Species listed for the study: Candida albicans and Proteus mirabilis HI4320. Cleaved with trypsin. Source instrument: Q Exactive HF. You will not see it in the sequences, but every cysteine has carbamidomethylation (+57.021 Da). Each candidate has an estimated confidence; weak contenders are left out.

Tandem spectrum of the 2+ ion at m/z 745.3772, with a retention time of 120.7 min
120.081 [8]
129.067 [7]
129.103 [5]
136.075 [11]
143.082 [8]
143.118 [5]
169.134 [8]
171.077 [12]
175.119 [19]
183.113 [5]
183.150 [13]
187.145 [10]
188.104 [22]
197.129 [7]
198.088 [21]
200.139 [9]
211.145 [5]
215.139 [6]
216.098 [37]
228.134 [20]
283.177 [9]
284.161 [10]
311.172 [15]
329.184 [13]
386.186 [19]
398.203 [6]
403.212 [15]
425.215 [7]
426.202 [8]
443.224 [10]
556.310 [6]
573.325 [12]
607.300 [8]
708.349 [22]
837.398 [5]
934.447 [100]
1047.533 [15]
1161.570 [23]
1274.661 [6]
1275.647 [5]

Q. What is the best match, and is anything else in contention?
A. NTLNLPETGFPMR
Conf.: 99%

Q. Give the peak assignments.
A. 175.119 [y1+] | 403.212 [y3+] | 607.300 [y5+] | 708.349 [y6+] | 837.398 [y7+] | 934.447 [y8+] | 1047.533 [y9+] | 1161.570 [y10+] | 1274.661 [y11+] | 216.098 [b2+] | 329.184 [b3+] | 443.224 [b4+] | 556.310 [b5+] | 386.186 [y3-NH3+] | 198.088 [b2-H2O+] | 311.172 [b3-H2O+] | 425.215 [b4-H2O+] | 426.202 [b4-NH3+] | 188.104 [a2+] | 183.150 [int. LP-CO] | 187.145 [int. TL-CO] | 197.129 [int. TL-H2O] | 200.139 [int. LN-CO] | 211.145 [int. LP] | 215.139 [int. TL] | 228.134 [int. LN] | 120.081 [imm(F)]

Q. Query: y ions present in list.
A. y1, y3, y5, y6, y7, y8, y9, y10 and y11.

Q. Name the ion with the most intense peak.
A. Ion: y8+. m/z: 934.447. Corresponds to the last 8 residues (PETGFPMR), charge 1+.

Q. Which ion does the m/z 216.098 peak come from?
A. m/z 216.098 = b2+; the first 2 residues (NT), charge 1+.